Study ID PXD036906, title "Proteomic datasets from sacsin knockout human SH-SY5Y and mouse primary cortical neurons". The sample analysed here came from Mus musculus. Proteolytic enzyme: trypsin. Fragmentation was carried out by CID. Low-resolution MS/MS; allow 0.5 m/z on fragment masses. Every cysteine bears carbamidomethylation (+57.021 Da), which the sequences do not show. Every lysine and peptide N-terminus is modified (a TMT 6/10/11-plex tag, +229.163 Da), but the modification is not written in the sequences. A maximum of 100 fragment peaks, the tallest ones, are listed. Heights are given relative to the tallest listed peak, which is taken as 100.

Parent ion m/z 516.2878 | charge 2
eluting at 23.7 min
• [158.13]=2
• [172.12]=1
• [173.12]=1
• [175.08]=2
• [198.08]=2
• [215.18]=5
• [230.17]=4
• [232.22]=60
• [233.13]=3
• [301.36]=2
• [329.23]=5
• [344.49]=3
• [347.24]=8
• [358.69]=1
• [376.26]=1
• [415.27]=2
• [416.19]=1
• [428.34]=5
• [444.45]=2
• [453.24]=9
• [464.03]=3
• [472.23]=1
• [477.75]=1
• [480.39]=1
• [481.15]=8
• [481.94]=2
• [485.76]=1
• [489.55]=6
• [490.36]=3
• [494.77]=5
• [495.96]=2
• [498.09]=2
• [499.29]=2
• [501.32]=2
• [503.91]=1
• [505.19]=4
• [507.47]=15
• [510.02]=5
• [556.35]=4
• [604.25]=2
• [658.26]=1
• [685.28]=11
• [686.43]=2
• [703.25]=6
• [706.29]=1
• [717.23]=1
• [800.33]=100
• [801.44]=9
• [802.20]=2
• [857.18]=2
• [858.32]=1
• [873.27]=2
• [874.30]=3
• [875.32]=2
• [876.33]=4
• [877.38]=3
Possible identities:
* VVQEDGR (prob. 0.99)
Formula: C40[13C]4H75N12[15N]O15
Calculated monoisotopic mass: 1030.5610 Da
Precursor error: +0.0 ppm
Share of listed intensity explained: 67%
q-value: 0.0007
Protein match: Importin-13 (Ipo13, Q8K0C1)
Position in protein: 857-863
Species: Mus musculus
Order not shown by the fragments: G6-R7
Peak annotations: 232.22 is y(2), 347.24 is y(3), 703.25 is y(6), 428.34 is b(2), 556.35 is b(3), 800.33 is b(5), 158.13 is y(1)-17, 215.18 is y(2)-17, 301.36 is a(1), 685.28 is b(4) or y(6)-18, 507.47 is precursor-18^2, 801.44 is b(5) isotope